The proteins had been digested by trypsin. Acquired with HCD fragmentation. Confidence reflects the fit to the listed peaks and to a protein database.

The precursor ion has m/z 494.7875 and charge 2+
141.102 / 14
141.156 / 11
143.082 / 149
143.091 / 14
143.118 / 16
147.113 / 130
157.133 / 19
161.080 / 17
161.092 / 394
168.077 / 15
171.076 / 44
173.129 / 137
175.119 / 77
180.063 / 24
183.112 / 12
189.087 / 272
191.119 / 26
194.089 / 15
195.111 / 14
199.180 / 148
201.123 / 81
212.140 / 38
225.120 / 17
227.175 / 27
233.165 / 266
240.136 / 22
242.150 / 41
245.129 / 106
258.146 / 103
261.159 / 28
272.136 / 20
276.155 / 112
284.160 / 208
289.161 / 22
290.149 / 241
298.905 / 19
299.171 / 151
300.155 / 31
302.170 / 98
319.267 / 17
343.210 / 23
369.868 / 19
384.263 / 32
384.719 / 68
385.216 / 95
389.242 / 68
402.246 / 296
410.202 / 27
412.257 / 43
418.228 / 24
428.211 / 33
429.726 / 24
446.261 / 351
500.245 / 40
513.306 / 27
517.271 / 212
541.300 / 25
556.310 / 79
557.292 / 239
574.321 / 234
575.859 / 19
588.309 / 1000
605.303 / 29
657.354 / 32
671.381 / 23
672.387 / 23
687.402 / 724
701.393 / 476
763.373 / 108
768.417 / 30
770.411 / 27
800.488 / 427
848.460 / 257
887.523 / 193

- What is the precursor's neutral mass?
  987.560 Da; that is (m/z − 1.00728) times 2.

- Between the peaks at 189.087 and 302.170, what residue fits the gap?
  The residue matching the gap of 113.083 is leucine or isoleucine (L/I), residue mass 113.084.

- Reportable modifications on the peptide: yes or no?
  No modification to report.

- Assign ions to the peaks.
  147.113 y(1), 276.155 y(2), 389.242 y(3), 446.261 y(4), 574.321 y(5), 687.402 y(6), 800.488 y(7), 887.523 y(8), 189.087 b(2), 302.170 b(3), 258.146 y(2)-H2O, 556.310 y(5)-H2O, 557.292 y(5)-NH3, 171.076 b(2)-H2O, 284.160 b(3)-H2O, 161.092 a(2), 173.129 int SI-CO, 183.112 int SI-H2O, 199.180 int IL-CO, 201.123 int SI, 227.175 int IL, 242.150 int LQ, 299.171 int LQG, 300.155 int GLE, 412.257 int ILQG, 428.211 int QGLE

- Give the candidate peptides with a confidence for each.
  TSILQGLEK, probability 0.99

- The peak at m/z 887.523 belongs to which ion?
  The m/z 887.523 peak is y(8), meaning the last 8 residues (SILQGLEK), charge 1+.

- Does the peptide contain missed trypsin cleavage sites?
  Zero missed sites.

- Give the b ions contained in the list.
  b2 and b3.

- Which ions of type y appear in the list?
  y1, y2, y3, y4, y5, y6, y7 and y8.